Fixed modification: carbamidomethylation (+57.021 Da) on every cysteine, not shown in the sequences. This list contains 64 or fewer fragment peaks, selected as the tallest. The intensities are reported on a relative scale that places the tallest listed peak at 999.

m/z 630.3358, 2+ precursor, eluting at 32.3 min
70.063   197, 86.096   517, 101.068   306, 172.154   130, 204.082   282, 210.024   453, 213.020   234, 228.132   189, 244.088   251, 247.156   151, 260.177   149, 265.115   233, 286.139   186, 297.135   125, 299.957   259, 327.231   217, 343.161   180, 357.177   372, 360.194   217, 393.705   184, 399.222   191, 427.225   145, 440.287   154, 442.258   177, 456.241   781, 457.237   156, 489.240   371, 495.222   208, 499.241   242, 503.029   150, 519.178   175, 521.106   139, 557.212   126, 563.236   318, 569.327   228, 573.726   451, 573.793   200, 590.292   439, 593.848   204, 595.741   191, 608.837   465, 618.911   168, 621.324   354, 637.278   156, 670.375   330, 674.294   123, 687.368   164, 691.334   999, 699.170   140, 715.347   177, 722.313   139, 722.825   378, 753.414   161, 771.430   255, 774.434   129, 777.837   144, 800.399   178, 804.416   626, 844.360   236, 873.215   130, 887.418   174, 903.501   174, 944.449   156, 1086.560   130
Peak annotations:
691.33,y6
456.24,b5
804.42,y7
86.10,immonium L/I
590.29,y5
357.18,b4
489.24,y4
621.32,precursor-H2O++
670.38,b7
771.43,b8
569.33,b6
360.19,y3
573.79,y11++
399.22,internal GEVL
228.13,b3
286.14,internal GEV
393.71,y7-H2O++
343.16,internal GGEV
903.50,y8
753.41,b8-H2O
Putative peptide: LGGEVLTTENAR (0.99)
Elemental formula: C52H90N16O20
Monoisotopic mass: 1258.6517 Da
Intensity explained: 44%
Source protein: aspartate carbamoyltransferase (L484_012465, W9R0R5)
Measured neutral mass: 1258.657 Da
Residues whose order the peaks leave open: N10-R12

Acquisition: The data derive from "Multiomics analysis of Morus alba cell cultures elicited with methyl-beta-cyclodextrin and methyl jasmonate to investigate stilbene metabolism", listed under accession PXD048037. Organism(s): Morus alba. Sample conditions: material: suspension culture cells; extract: total protein, phenol extraction, tryptic digest. The proteins underwent trypsin digestion. Precursors were fragmented using CID; instrument: 6550 iFunnel Q-TOF LC/MS.